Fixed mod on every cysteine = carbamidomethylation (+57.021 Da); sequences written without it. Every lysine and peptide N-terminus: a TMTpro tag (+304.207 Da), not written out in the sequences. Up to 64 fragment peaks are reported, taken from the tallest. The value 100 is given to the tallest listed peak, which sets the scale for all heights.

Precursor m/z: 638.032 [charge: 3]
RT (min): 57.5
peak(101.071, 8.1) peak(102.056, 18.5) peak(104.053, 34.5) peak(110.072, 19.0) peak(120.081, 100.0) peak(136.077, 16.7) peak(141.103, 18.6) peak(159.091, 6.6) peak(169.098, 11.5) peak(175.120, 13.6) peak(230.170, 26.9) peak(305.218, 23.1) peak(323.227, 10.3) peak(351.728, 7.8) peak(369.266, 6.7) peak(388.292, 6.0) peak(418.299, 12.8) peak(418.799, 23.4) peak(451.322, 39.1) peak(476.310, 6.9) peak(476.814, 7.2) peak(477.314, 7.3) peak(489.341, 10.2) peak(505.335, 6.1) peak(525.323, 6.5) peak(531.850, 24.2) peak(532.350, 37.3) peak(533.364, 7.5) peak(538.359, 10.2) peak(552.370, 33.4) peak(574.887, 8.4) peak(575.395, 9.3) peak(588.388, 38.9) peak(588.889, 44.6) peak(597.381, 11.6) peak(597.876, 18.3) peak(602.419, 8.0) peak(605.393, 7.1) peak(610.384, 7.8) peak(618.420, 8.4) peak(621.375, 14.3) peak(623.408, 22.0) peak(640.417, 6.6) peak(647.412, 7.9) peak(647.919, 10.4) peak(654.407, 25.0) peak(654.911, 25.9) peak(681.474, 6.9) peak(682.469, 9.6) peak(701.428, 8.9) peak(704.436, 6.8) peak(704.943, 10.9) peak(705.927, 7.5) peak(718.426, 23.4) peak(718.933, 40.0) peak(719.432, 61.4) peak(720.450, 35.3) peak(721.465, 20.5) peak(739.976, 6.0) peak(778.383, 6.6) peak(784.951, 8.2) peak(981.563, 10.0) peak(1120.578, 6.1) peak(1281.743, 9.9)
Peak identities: 102.06 [immonium E], 104.05 [immonium M], 120.08 [immonium F], 136.08 [immonium Y], 305.22 [whole tag], 418.30 [b1], 451.32 [y1], 505.34 [b2], 538.36 [y2], 618.42 [b3], 701.43 [y3], 981.56 [b6]
Best hit: LSLFSEMVYSK, almost certain, 99%
Mods: only the fixed ones; Monoisotopic mass: 1911.0673 Da; Intensity explained: 26%; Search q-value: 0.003; Protein: DmX-like protein 1 (Dmxl1, Q6PNC0)

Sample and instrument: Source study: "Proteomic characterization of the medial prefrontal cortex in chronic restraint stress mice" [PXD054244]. Organism: Mus musculus. Sample conditions: material: medial prefrontal cortex. Enzymatic digestion was performed using trypsin. Instrument: Orbitrap Fusion Lumos.